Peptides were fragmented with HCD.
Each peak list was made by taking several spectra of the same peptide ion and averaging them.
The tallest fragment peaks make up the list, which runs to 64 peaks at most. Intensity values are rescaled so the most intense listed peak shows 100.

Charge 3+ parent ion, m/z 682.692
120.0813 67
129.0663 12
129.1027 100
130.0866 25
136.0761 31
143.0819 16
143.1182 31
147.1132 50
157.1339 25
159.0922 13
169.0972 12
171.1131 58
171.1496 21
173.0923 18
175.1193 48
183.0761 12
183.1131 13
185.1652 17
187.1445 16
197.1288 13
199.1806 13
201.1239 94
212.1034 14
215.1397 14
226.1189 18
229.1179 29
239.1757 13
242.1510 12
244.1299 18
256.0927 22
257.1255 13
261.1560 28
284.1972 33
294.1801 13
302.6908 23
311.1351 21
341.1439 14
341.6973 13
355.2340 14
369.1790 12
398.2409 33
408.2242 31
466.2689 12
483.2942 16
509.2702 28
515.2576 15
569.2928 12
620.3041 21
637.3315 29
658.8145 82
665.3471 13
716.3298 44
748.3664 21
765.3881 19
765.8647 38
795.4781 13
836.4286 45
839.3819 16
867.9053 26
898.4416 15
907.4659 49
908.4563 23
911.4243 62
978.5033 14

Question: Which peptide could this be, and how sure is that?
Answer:
  VALAQAQLGDTAAAQQTFNK | secure

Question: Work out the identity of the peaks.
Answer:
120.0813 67 F immonium
129.0663 12 ?
129.1027 100 y1-H2O
130.0866 25 y1-NH3
136.0761 31 ?
143.0819 16 ?
143.1182 31 a2
147.1132 50 y1
157.1339 25 ?
159.0922 13 ?
169.0972 12 ?
171.1131 58 b2
171.1496 21 ?
173.0923 18 ?
175.1193 48 ?
183.0761 12 ?
183.1131 13 ?
185.1652 17 ?
187.1445 16 ?
197.1288 13 ?
199.1806 13 ?
201.1239 94 ?
212.1034 14 ?
215.1397 14 ?
226.1189 18 ?
229.1179 29 ?
239.1757 13 ?
242.1510 12 ?
244.1299 18 y2-NH3
256.0927 22 ?
257.1255 13 ?
261.1560 28 y2
284.1972 33 b3
294.1801 13 ?
302.6908 23 ?
311.1351 21 ?
341.1439 14 ?
341.6973 13 ?
355.2340 14 b4
369.1790 12 ?
398.2409 33 ?
408.2242 31 y3
466.2689 12 b5-NH3
483.2942 16 b5
509.2702 28 y4
515.2576 15 ?
569.2928 12 ?
620.3041 21 y5-NH3
637.3315 29 y5
658.8145 82 ?
665.3471 13 ?
716.3298 44 ?
748.3664 21 y6-NH3
765.3881 19 y6
765.8647 38 ?
795.4781 13 b8
836.4286 45 y7
839.3819 16 ?
867.9053 26 ?
898.4416 15 ?
907.4659 49 y8
908.4563 23 y8 13C
911.4243 62 ?
978.5033 14 y9

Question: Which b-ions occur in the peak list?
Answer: b2, b3, b4, b5 and b8.

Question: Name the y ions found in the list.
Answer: y1, y2, y3, y4, y5, y6, y7, y8 and y9.